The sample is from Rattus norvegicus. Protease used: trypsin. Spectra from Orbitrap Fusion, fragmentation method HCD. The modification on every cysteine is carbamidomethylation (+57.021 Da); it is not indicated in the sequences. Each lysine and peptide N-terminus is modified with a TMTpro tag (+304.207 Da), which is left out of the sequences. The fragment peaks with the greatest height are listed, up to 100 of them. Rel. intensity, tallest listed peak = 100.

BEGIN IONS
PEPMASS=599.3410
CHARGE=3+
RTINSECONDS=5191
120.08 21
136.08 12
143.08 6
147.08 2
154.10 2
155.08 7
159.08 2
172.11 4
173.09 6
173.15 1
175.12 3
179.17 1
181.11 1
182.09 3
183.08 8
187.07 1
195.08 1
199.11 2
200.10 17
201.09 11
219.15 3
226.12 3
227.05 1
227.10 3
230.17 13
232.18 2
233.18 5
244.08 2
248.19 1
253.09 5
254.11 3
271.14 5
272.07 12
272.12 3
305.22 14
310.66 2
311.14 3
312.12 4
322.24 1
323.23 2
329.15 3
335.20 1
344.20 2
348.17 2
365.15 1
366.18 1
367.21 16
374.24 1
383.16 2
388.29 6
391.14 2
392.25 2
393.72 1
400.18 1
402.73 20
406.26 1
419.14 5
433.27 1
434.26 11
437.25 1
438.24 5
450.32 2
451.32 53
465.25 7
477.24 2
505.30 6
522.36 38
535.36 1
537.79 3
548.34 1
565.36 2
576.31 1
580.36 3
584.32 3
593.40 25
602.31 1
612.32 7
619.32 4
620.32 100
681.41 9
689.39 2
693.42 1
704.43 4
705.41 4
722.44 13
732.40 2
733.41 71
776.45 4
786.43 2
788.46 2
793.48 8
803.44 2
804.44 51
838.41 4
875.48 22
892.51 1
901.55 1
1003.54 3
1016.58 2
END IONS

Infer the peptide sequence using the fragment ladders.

Precursor m/z 599.3410, charge 3+, neutral mass 1795.001 Da.

The y series is read from the C-terminus and starts from water plus a proton (19.018):
y1 451.32: +432.30 = K(+304.21)
y2 522.36: +71.04 = A
y3 593.40: +71.04 = A
y4 722.44: +129.04 = E
y5 793.48: +71.04 = A
From the last y ion to the intact peptide (MH+): 1002.53 = an unassigned stretch

Reading from the N-terminal end, the b series starts at a proton (1.007):
b1 434.26: +433.25 = E with the terminal +304.21
b2 505.30: +71.04 = A
b3 620.32: +115.02 = D
b4 733.41: +113.09 = L/I
b5 804.44: +71.03 = A
b6 875.48: +71.04 = A
b7 1003.54: +128.06 = Q

This spectrum was matched to EADLAAQAEAAK, which has a computed mass of 1794.997 Da. The masses do not tell L from I, so that choice is not read from the ladders.

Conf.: 99%
Fragment ions: 143.08 = int AA, 159.08 = int AD-CO, 172.11 = int AQ-CO, 173.09 = int AE-CO, 183.08 = int AE-H2O, 187.07 = int AD, 200.10 = int AQ, 201.09 = int AE, 254.11 = int AEA-H2O, 271.14 = int AAQ, 272.12 = int AEA, 305.22 = cleaved tag, 311.14 = int QAE-H2O, 329.15 = int QAE, 400.18 = int AQAE, 406.26 = a1, 434.26 = b1, 451.32 = y1, 505.30 = b2, 522.36 = y2, 593.40 = y3, 602.31 = b3-H2O, 620.32 = b3, 704.43 = y4-H2O, 705.41 = y4-NH3, 722.44 = y4, 733.41 = b4, 776.45 = y5-NH3, 786.43 = b5-H2O, 793.48 = y5, 804.44 = b5, 875.48 = b6, 1003.54 = b7